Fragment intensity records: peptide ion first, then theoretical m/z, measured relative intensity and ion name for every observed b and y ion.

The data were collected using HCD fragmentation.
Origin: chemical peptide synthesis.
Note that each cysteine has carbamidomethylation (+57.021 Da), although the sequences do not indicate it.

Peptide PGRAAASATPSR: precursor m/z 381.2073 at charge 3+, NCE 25
359.204|100 "y3"
682.363|36 "b8"
460.251|32 "y4"
180.106|22 "y3^2"
524.294|19 "b6"
611.326|17 "b7"
531.289|17 "y5"
306.167|15 "b7^2"
341.685|15 "b8^2"
262.651|14 "b6^2"
522.781|14 "y11^2"
618.321|10 "y6"
230.629|10 "y4^2"
392.209|8 "b9^2"
175.119|8 "y1"
453.257|6 "b5"
262.151|6 "y2"
227.132|6 "b5^2"
416.220|5 "y9^2"
783.411|4 "b9"
311.183|3 "b3"
689.358|2 "y7"
382.220|1 "b4"
191.614|1 "b4^2"

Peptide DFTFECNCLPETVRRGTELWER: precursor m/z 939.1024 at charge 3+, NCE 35
175.119|100 "y1"
263.103|66 "b2"
364.150|52 "b3"
814.929|25 "y13^2"
603.325|17 "y4"
701.881|17 "y11^2"
1088.523|13 "y17^2"
890.437|12 "y7"
1153.044|9 "y18^2"
1008.508|8 "y16^2"
871.471|8 "y14^2"
523.773|7 "y8^2"
951.486|6 "y15^2"
1226.578|5 "y19^2"
1321.094|5 "b21^2"
651.357|4 "y10^2"
511.219|4 "b4"
601.823|4 "y9^2"
640.261|4 "b5"
1277.102|4 "y20^2"
490.241|3 "y3"
304.162|3 "y2"
833.415|3 "y6"
732.367|3 "y5"
1106.991|3 "b18^2"
1046.538|2 "y8"
963.435|2 "b15^2"

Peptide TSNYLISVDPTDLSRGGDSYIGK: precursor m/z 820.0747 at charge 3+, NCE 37
204.134|100 "y2"
733.368|92 "y14^2"
303.130|48 "b3"
466.193|39 "b4"
1465.728|39 "y14"
317.218|37 "y3"
159.113|28 "y3^2"
147.113|27 "y1"
189.087|19 "b2"
883.931|19 "y17^2"
1152.601|16 "y11"
567.314|16 "y5"
579.277|13 "b5"
790.881|12 "y15^2"
940.473|10 "y18^2"
1580.755|10 "y15"
1039.517|10 "y10"
1368.675|7 "y13"
1267.628|7 "y12"
576.804|6 "y11^2"
840.415|5 "y16^2"
692.361|4 "b6"
796.384|4 "y8"
1766.856|3 "y17"
997.015|3 "y19^2"
480.282|3 "y4"

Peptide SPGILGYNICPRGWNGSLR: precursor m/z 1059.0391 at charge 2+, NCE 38
242.114|100 "b3"
175.119|61 "y1"
355.198|33 "b4"
789.400|31 "y7"
185.092|19 "b2"
966.997|12 "y17^2"
1015.523|12 "y18^2"
468.282|11 "b5"
1042.554|11 "y9"
715.359|10 "y12^2"
802.409|9 "b8"
825.402|5 "y14^2"
881.944|5 "y15^2"
288.203|4 "y2"
546.299|4 "y5"
732.379|4 "y6"
432.257|4 "y4"
915.493|3 "b9"
658.338|3 "y11^2"
375.235|3 "y3"

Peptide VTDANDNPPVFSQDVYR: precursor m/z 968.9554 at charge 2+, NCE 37
1207.611|100 "y10"
1110.558|56 "y9"
914.437|38 "y7"
437.251|36 "y3"
604.309|27 "y10^2"
767.368|25 "y6"
1321.654|18 "y11"
175.119|16 "y1"
316.150|14 "b3"
338.182|11 "y2"
1013.505|10 "y8"
552.278|10 "y4"
680.336|7 "y5"
201.123|6 "b2"
555.783|6 "y9^2"
1436.680|5 "y12"
387.187|5 "b4"
616.257|5 "b6"
1550.723|3 "y13"
501.230|2 "b5"
730.300|1 "b7"
1621.760|1 "y14"
1023.474|1 "b10"
827.353|1 "b8"

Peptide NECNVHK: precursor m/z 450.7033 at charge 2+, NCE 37
284.172|100 "y2"
657.314|54 "y5"
147.113|39 "y1"
497.283|24 "y4"
383.240|21 "y3"
244.093|15 "b2"
404.123|11 "b3"
786.356|10 "y6"
329.160|8 "y5^2"
518.166|2 "b4"

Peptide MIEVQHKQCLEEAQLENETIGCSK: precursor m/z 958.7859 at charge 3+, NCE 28
451.197|100 "y4"
1150.541|71 "y10"
1037.457|65 "y9"
374.174|57 "b3"
665.329|53 "y6"
245.132|52 "b2"
908.414|44 "y8"
862.908|38 "b14^2"
564.281|37 "y5"
234.145|34 "y2"
798.879|32 "b13^2"
1278.599|30 "y11"
394.175|29 "y3"
794.371|23 "y7"
1137.528|19 "y19^2"
473.243|19 "b4"
1349.637|17 "y12"
1525.714|16 "b12"
698.839|16 "b11^2"
1478.679|15 "y13"

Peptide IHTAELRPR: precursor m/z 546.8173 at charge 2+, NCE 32
251.150|100 "b2"
175.119|100 "y1"
842.484|93 "y7"
490.275|81 "y8^2"
741.437|38 "y6"
272.172|31 "y2"
541.357|26 "y4"
421.746|23 "y7^2"
352.198|22 "b3"
552.278|20 "b5"

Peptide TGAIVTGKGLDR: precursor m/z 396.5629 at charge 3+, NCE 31
746.416|100 "y7"
423.246|71 "y8^2"
645.368|58 "y6"
373.711|57 "y7^2"
159.076|55 "b2"
543.817|54 "y11^2"
460.251|51 "y4"
845.484|51 "y8"
175.119|49 "y1"
479.788|31 "y9^2"
515.306|28 "y10^2"
230.114|21 "b3"
294.677|12 "y5^2"
290.146|11 "y2"
323.188|10 "y6^2"
588.346|10 "y5"
403.230|6 "y3"

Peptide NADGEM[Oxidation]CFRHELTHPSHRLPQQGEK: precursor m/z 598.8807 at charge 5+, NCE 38
638.841|100 "y11^2"
147.113|42 "y1"
186.087|37 "b2"
590.315|31 "y10^2"
686.347|23 "y6"
333.177|21 "y3"
1276.676|20 "y11"
426.230|19 "y11^3"
546.799|14 "y9^2"
461.235|13 "y4"
786.394|11 "y19^3"
707.371|9 "y12^2"
471.916|8 "y12^3"
276.155|7 "y2"
733.051|7 "y18^3"
757.895|7 "y13^2"
1179.623|5 "y10"
947.488|5 "y16^2"
1092.591|5 "y9"
301.114|5 "b3"
167.092|4 "y3^2"
955.532|4 "y8"
586.308|3 "y15^3"
878.958|3 "y15^2"
684.028|3 "y17^3"
543.294|3 "y14^3"
631.994|2 "y16^3"
393.879|2 "y10^3"

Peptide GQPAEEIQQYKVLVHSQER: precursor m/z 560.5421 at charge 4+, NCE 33
685.360|100 "y17^3"
186.087|79 "b2"
656.311|44 "y5"
755.379|43 "y6"
943.492|41 "y15^2"
175.119|35 "y1"
686.349|35 "b12^2"
519.252|33 "y4"
979.010|31 "y16^2"
543.302|28 "y13^3"
868.464|26 "y7"
629.330|26 "y15^3"
967.532|25 "y8"
328.659|25 "y5^2"
814.449|23 "y13^2"
757.907|18 "y12^2"
653.009|16 "y16^3"
629.849|14 "y10^2"
878.971|12 "y14^2"
586.316|10 "y14^3"
548.317|10 "y9^2"
304.162|9 "y2"

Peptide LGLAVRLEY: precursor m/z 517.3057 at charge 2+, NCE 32
750.414|100 "y6"
920.520|95 "y8"
679.377|50 "y5"
182.081|35 "y1"
863.499|29 "y7"
580.309|20 "y4"
171.113|17 "b2"
852.530|14 "b8"
284.197|14 "b3"
610.404|5 "b6"

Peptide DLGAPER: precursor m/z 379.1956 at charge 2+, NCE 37
529.273|100 "y5"
175.119|46 "y1"
401.214|36 "y3"
229.118|21 "b2"
286.140|11 "b3"
472.251|9 "y4"
304.162|4 "y2"
642.357|1 "y6"
357.177|1 "b4"